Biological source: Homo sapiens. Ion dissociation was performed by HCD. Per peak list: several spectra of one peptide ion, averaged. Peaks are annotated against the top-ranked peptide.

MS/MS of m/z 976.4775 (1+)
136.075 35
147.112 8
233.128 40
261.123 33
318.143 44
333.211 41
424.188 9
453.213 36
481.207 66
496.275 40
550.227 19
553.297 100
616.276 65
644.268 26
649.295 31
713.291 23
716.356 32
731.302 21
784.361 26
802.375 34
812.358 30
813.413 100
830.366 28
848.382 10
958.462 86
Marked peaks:
- 147.11: y1
- 333.21: y3
- 496.28: y4
- 553.30: y5
- 716.36: y6
- 813.41: y7
- 261.12: b2
- 424.19: b3
- 481.21: b4
- 644.27: b5
- 731.30: b6
- 830.37: b7
- 713.29: b6-H2O
- 812.36: b7-H2O
- 233.13: a2
- 453.21: a4
- 616.28: a5
- 802.38: a7
- 958.46: prec-H2O
- 318.14: int. PYG
- 136.08: imm. Y
Proposed sequence: YPYGYSVK
Match confidence: 99%
Other contenders: none in contention
Modifications: none
Molecular formula: C48H65N9O13
Monoisotopic mass: 975.4702 Da
Share of listed intensity explained: 91%
Source protein: Carboxypeptidase A4 (CPA4, Q9UI42)
Protein positions: 316-323
Order not shown by the fragments: none